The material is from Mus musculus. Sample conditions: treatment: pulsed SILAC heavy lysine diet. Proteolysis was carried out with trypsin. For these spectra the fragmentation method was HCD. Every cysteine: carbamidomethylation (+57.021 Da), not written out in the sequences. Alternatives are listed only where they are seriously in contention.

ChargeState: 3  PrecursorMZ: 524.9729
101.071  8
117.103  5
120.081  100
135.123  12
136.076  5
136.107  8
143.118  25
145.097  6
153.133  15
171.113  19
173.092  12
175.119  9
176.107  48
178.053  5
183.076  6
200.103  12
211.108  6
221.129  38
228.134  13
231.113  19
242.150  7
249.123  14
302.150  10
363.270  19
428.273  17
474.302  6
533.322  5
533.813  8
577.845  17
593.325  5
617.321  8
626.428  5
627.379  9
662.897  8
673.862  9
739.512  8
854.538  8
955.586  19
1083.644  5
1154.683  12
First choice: FTAVAQTDLK(+6.02)EPLK(+6.02) - 99%
Mods: a heavy SILAC label on K10 and a heavy SILAC label on K14 | Molecular formula: C59[13C]12H117N17O22 | Theoretical neutral mass: 1571.8962 Da | Precursor mass error: +0.4 ppm | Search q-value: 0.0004 | Protein match: Glia-derived nexin (Serpine2, Q07235) | Protein positions: 296-309 | Taxon: Mus musculus | Observed mass: 1571.897 Da
Ions assigned:
* 101.07 = imm Q
* 120.08 = imm F
* 135.12 = y1-H2O
* 136.11 = y1-NH3
* 143.12 = AV-CO internal
* 145.10 = TA-CO internal
* 153.13 = y1
* 171.11 = AV internal
* 173.09 = TA internal
* 200.10 = AQ internal
* 221.13 = a2
* 231.11 = b2-H2O
* 242.15 = AVA internal
* 249.12 = b2
* 302.15 = b3-H2O
* 363.27 = y3
* 474.30 = y4-H2O
* 533.32 = y9-H2O++
* 533.81 = y9-NH3++
* 577.85 = y10++
* 626.43 = y5
* 627.38 = y11++
* 662.90 = y12++
* 739.51 = y6
* 854.54 = y7
* 955.59 = y8
* 1083.64 = y9
* 1154.68 = y10